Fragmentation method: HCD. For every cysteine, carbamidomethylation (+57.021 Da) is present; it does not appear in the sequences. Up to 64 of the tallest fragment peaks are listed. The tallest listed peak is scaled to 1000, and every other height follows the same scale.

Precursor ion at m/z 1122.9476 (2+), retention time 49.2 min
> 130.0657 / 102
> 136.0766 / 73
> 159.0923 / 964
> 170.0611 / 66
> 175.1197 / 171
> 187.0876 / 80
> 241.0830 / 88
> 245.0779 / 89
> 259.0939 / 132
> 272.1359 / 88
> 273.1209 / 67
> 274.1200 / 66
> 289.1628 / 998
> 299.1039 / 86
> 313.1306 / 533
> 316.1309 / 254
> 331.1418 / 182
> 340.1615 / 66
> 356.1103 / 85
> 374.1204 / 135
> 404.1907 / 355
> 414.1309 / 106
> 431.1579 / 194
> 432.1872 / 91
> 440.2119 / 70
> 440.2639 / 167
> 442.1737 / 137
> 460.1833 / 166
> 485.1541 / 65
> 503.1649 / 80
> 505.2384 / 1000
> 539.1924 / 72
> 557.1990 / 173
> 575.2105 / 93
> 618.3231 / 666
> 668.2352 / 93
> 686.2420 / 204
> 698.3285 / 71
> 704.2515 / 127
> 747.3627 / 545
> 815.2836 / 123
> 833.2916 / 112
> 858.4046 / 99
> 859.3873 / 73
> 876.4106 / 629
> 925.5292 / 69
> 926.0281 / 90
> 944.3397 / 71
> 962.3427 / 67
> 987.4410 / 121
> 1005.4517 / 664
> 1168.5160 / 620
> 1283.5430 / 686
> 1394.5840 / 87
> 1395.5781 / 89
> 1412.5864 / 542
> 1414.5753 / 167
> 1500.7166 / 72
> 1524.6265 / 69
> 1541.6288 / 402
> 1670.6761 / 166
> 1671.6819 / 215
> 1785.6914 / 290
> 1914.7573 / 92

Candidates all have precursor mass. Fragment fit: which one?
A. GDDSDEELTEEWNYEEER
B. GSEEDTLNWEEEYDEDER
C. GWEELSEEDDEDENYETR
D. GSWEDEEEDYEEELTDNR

D, that is, GSWEDEEEDYEEELTDNR. Compare the matched b and y ions: 3 for A, 1 for B, 1 for C and 21 for D.

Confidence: secure
Fragment assignments:
175.1197  y1
289.1628  y2
404.1907  y3
505.2384  y4
618.3231  y5
747.3627  y6
876.4106  y7
1005.4517  y8
1168.5160  y9
1283.5430  y10
1412.5864  y11
1541.6288  y12
1670.6761  y13
1785.6914  y14
1914.7573  y15
331.1418  b3
460.1833  b4
575.2105  b5
704.2515  b6
833.2916  b7
962.3427  b8
272.1359  y2-NH3
858.4046  y7-H2O
859.3873  y7-NH3
987.4410  y8-H2O
1394.5840  y11-H2O
313.1306  b3-H2O
442.1737  b4-H2O
557.1990  b5-H2O
686.2420  b6-H2O
815.2836  b7-H2O
944.3397  b8-H2O
432.1872  a4
241.0830  internal EE-H2O
245.0779  internal ED
259.0939  internal EE
274.1200  internal SW
316.1309  internal WE
356.1103  internal EDE-H2O
374.1204  internal EDE
431.1579  internal WED
503.1649  internal EDEE
136.0766  Y immonium
159.0923  W immonium
1395.5781  y11-H2O iso1
1671.6819  y13 iso1